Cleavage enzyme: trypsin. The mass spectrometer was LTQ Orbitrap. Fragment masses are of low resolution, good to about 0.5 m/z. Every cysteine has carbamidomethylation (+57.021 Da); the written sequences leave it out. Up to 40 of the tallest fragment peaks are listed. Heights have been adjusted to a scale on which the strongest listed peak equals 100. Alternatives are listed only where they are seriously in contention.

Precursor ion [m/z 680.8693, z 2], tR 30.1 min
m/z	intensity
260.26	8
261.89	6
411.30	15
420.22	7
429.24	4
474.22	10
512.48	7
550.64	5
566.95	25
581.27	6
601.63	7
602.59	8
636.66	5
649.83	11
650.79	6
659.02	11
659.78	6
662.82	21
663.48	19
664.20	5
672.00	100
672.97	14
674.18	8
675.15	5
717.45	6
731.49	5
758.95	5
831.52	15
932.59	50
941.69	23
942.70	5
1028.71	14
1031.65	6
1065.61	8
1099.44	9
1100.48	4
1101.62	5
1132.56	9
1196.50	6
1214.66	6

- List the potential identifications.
  #1 EVTVTNDGATILK 0.99

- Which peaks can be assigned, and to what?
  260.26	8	y(2)
261.89	6	n/a
411.30	15	b(4)-H2O
420.22	7	n/a
429.24	4	b(4)
474.22	10	y(4)
512.48	7	b(5)-H2O
550.64	5	n/a
566.95	25	y(11)^2
581.27	6	n/a
601.63	7	n/a
602.59	8	y(6)
636.66	5	n/a
649.83	11	n/a
650.79	6	n/a
659.02	11	n/a
659.78	6	n/a
662.82	21	n/a
663.48	19	n/a
664.20	5	n/a
672.00	100	precursor-H2O^2
672.97	14	n/a
674.18	8	n/a
675.15	5	n/a
717.45	6	y(7)
731.49	5	a(7)
758.95	5	n/a
831.52	15	y(8)
932.59	50	y(9)
941.69	23	n/a
942.70	5	n/a
1028.71	14	n/a
1031.65	6	y(10)
1065.61	8	n/a
1099.44	9	n/a
1100.48	4	n/a
1101.62	5	b(11)
1132.56	9	y(11)
1196.50	6	n/a
1214.66	6	b(12)

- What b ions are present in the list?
  b4, b11 and b12.

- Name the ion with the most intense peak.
  At m/z 672.00: precursor-H2O^2, corresponding to the whole peptide after loss of water.